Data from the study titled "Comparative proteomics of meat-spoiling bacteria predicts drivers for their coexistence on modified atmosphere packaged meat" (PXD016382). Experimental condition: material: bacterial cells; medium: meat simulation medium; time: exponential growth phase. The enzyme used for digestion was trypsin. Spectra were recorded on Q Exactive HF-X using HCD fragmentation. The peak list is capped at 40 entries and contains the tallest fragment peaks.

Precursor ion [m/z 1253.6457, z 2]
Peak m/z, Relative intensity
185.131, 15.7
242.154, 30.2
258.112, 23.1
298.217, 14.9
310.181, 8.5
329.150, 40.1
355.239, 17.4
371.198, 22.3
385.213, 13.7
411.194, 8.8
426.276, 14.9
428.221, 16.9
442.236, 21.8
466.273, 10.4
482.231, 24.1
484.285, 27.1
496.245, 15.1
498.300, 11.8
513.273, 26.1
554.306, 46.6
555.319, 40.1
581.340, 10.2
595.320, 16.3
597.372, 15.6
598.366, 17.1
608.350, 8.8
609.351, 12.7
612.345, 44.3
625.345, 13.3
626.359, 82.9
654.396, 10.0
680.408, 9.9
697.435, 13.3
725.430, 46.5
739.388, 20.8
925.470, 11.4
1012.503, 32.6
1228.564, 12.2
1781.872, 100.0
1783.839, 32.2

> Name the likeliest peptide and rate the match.
ALIQEAVPEAEETISWNAPFYK 99%

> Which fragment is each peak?
185.131 b(2), 242.154 internal IQ, 258.112 internal QE, 298.217 b(3), 310.181 y(2), 329.150 internal QEA, 355.239 internal LIQ, 371.198 internal IQE, 426.276 b(4), 428.221 internal QEAV, 442.236 internal IQEA, 484.285 internal LIQE, 554.306 y(4), 555.319 b(5), 598.366 a(6), 608.350 b(6)-H2O, 625.345 y(5), 626.359 b(6), 697.435 a(7), 725.430 b(7), 739.388 y(6), 925.470 y(7), 1012.503 y(8), 1781.872 y(15)

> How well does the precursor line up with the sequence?
+13.6 ppm, based on a calculated m/z of 1253.6287.

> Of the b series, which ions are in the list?
b2, b3, b4, b5, b6 and b7.